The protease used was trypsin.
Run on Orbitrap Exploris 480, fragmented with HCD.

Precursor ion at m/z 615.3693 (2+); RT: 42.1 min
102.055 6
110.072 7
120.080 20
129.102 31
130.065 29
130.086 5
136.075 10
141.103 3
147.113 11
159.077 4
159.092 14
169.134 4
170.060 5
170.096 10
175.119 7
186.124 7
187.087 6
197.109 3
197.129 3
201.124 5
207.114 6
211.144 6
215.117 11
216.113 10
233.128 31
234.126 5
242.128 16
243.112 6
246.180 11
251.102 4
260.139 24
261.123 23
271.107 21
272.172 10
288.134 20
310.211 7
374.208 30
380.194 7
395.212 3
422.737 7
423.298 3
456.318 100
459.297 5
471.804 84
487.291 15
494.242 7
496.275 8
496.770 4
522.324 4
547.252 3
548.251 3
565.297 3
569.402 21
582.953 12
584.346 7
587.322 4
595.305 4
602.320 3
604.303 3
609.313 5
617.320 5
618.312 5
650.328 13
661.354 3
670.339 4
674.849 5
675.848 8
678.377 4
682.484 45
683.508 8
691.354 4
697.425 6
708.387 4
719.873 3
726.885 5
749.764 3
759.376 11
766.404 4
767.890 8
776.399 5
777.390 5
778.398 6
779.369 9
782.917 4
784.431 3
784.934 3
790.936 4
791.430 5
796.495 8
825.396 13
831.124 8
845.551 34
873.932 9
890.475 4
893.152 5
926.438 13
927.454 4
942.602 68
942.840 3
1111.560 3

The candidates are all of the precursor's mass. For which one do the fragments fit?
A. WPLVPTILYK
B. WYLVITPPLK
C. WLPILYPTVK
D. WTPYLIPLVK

D
In terms of matched b and y ions, the counts are 2 for A, 2 for B, 3 for C and 11 for D.

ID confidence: 0.99
Peak labels:
147.11	y1
246.18	y2
456.32	y4
569.40	y5
682.48	y6
845.55	y7
942.60	y8
471.80	y8²⁺
522.32	y9²⁺
288.13	b2
548.25	b4
129.10	y1-H2O
130.09	y1-NH3
260.14	a2
211.14	int IP
233.13	int PY-CO
261.12	int PY
310.21	int PLV
374.21	int PYL
423.30	int IPLV
487.29	int PYLI
584.35	int PYLIP
697.43	int PYLIPL
136.08	immonium Y
159.09	immonium W